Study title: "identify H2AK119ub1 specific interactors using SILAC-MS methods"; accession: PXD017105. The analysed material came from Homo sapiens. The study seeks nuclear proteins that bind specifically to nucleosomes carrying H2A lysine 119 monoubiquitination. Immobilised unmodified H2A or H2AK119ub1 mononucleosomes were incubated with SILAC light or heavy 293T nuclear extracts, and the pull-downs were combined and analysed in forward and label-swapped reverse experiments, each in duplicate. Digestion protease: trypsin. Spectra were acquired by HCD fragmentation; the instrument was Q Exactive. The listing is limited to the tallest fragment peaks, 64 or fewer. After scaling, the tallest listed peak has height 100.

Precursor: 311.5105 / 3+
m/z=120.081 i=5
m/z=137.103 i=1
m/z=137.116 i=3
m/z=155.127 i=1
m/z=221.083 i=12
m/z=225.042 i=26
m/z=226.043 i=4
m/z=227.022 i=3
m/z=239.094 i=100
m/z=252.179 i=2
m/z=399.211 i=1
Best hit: FK(+8)DPNAPK(+8) (prob. 0.55)
Observed mass: 931.510 Da
Ions assigned:
m/z=120.081 i=5 assignment=imm F
m/z=137.103 i=1 assignment=?
m/z=137.116 i=3 assignment=y1-18
m/z=155.127 i=1 assignment=y1
m/z=221.083 i=12 assignment=?
m/z=225.042 i=26 assignment=?
m/z=226.043 i=4 assignment=?
m/z=227.022 i=3 assignment=?
m/z=239.094 i=100 assignment=?
m/z=252.179 i=2 assignment=y2
m/z=399.211 i=1 assignment=b3